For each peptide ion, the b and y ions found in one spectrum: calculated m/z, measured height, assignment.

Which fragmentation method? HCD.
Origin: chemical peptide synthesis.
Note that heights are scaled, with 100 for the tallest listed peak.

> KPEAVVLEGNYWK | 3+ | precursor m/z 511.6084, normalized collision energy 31
-----
147.113,"11" [y1]
226.155,"6" [b2]
333.192,"20" [y2]
355.198,"3" [b3]
426.235,"10" [b4]
455.227,"2" [y7²⁺]
519.285,"1" [b10²⁺]
525.303,"68" [b5]
610.298,"6" [y4]
624.372,"100" [b6]
667.320,"53" [y5]
737.456,"28" [b7]
796.362,"54" [y6]
909.446,"22" [y7]
1008.515,"2" [y8]
-----

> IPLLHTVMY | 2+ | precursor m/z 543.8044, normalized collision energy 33
-----
182.081,"100" [y1]
211.144,"10" [b2]
313.122,"23" [y2]
324.228,"4" [b3]
338.213,"6" [b6²⁺]
387.747,"4" [b7²⁺]
412.190,"2" [y3]
437.312,"3" [b4]
487.262,"11" [y8²⁺]
574.371,"4" [b5]
650.297,"4" [y5]
675.419,"7" [b6]
763.381,"5" [y6]
774.487,"9" [b7]
876.465,"7" [y7]
973.518,"12" [y8]
-----

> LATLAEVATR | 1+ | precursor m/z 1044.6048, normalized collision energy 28
-----
175.119,"71" [y1]
276.167,"9" [y2]
286.176,"16" [b3]
347.204,"15" [y3]
399.260,"8" [b4]
446.272,"100" [y4]
470.297,"12" [b5]
575.315,"7" [y5]
599.340,"43" [b6]
698.408,"36" [b7]
769.445,"21" [b8]
870.493,"7" [b9]
-----

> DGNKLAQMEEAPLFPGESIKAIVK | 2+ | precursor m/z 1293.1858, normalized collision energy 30
-----
359.265,"7" [y3]
415.194,"9" [b4]
430.302,"26" [y4]
528.278,"38" [b5]
558.397,"16" [y5]
599.315,"37" [b6]
727.373,"23" [b7]
758.513,"10" [y7]
858.414,"17" [b8]
987.456,"18" [b9]
1041.630,"100" [y10]
1078.538,"8" [b20²⁺]
1116.499,"21" [b10]
1150.140,"7" [y21²⁺]
1170.599,"40" [b22²⁺]
1187.536,"61" [b11]
1188.699,"15" [y11]
1220.133,"25" [b23²⁺]
1235.672,"44" [y23²⁺]
1397.673,"11" [b13]
1398.836,"50" [y13]
1469.873,"15" [y14]
1544.741,"13" [b14]
-----

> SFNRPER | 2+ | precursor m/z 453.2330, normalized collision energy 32
-----
175.119,"100" [y1]
235.108,"19" [b2]
336.183,"8" [y5²⁺]
401.214,"65" [y3]
409.717,"17" [y6²⁺]
505.252,"15" [b4]
731.347,"41" [b6]
-----

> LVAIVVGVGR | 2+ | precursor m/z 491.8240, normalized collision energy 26
-----
175.119,"6" [y1]
213.160,"41" [b2]
232.140,"3" [y2]
284.197,"34" [b3]
293.687,"2" [y6²⁺]
331.209,"4" [y3]
350.229,"1" [y7²⁺]
385.748,"2" [y8²⁺]
388.230,"32" [y4]
397.281,"15" [b4]
435.282,"3" [y9²⁺]
487.299,"35" [y5]
496.349,"10" [b5]
586.367,"54" [y6]
595.418,"4" [b6]
652.439,"2" [b7]
699.451,"26" [y7]
770.488,"100" [y8]
869.557,"5" [y9]
-----

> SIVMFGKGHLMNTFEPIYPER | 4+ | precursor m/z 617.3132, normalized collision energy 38
-----
175.119,"39" [y1]
201.123,"61" [b2]
282.642,"5" [y4²⁺]
300.192,"44" [b3]
304.162,"5" [y2]
387.711,"22" [y6²⁺]
401.212,"70" [b11³⁺]
401.214,"70" [y3]
431.232,"6" [b4]
479.252,"6" [b9²⁺]
535.794,"4" [b10²⁺]
564.278,"100" [y4]
578.301,"3" [b5]
601.315,"4" [b11²⁺]
658.336,"10" [b12²⁺]
677.362,"26" [y5]
679.340,"2" [y17³⁺]
708.860,"6" [b13²⁺]
774.414,"73" [y6]
782.394,"4" [b14²⁺]
820.439,"8" [b8]
846.915,"2" [b15²⁺]
903.457,"8" [y7]
957.497,"5" [b9]
1070.582,"4" [b10]
1133.561,"3" [y19²⁺]
-----

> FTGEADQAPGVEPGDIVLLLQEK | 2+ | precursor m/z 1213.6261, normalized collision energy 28
-----
147.113,"2" [y1]
249.123,"4" [b2]
276.155,"2" [y2]
404.214,"9" [y3]
435.187,"6" [b4]
506.225,"6" [b5]
517.298,"17" [y4]
621.251,"8" [b6]
630.382,"11" [y5]
743.466,"14" [y6]
749.310,"15" [b7]
803.956,"17" [y15²⁺]
820.347,"57" [b8]
839.475,"3" [y16²⁺]
842.535,"7" [y7]
955.619,"7" [y8]
1073.490,"10" [b11]
1224.720,"45" [y11]
1353.762,"24" [y12]
1452.831,"3" [y13]
1509.852,"7" [y14]
1606.905,"100" [y15]
1677.942,"12" [y16]
-----

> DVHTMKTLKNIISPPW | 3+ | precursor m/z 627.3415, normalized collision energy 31
-----
205.097,"9" [y1]
215.103,"2" [b2]
302.150,"100" [y2]
352.162,"21" [b3]
399.203,"93" [y3]
407.200,"1" [b7²⁺]
453.209,"9" [b4]
486.235,"6" [y4]
527.789,"4" [b9²⁺]
584.250,"3" [b5]
584.811,"11" [b10²⁺]
641.353,"15" [b11²⁺]
697.895,"7" [b12²⁺]
712.345,"3" [b6]
741.411,"30" [b13²⁺]
789.937,"10" [b14²⁺]
813.392,"3" [b7]
838.464,"2" [b15²⁺]
926.476,"2" [b8]
-----

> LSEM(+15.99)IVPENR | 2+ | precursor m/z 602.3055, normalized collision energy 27
-----
175.119,"1" [y1]
201.123,"3" [b2]
289.162,"7" [y2]
330.166,"3" [b3]
418.204,"1" [y3]
437.726,"5" [y7²⁺]
477.201,"16" [b4]
502.247,"3" [y8²⁺]
515.257,"100" [y4]
545.763,"2" [y9²⁺]
590.285,"8" [b5]
614.326,"37" [y5]
689.354,"5" [b6]
727.410,"22" [y6]
874.445,"11" [y7]
1003.488,"4" [y8]
1090.520,"4" [y9]
-----